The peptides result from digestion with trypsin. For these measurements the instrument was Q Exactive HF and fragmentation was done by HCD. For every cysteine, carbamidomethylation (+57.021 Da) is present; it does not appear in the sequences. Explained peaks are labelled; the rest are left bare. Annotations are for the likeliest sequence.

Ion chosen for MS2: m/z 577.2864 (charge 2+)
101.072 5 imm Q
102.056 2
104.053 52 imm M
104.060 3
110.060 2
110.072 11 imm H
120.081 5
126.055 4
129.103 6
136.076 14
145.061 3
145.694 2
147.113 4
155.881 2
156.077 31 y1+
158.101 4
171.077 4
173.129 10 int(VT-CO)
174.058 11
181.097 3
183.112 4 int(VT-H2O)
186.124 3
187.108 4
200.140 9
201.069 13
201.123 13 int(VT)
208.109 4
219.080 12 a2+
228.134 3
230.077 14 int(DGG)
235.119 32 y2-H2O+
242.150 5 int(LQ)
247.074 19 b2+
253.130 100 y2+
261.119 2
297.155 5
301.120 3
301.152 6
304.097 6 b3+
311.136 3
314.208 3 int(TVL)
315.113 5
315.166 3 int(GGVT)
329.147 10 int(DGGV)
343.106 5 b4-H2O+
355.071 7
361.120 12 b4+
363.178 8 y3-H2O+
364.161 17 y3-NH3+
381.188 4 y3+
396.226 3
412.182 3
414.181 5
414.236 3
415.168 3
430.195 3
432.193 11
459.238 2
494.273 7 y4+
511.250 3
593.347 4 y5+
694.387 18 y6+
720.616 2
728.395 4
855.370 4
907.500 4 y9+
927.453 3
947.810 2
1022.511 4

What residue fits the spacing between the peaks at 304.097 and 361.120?
gap=57.023; residue=glycine (G); residue mass=57.021

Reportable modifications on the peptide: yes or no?
No, none to report.

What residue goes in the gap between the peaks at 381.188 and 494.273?
Observed difference: 113.085. Matching residue: leucine or isoleucine (L/I). Residue mass: 113.084.

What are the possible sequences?
MDGGVTVLQPH
Estimated confidence: confident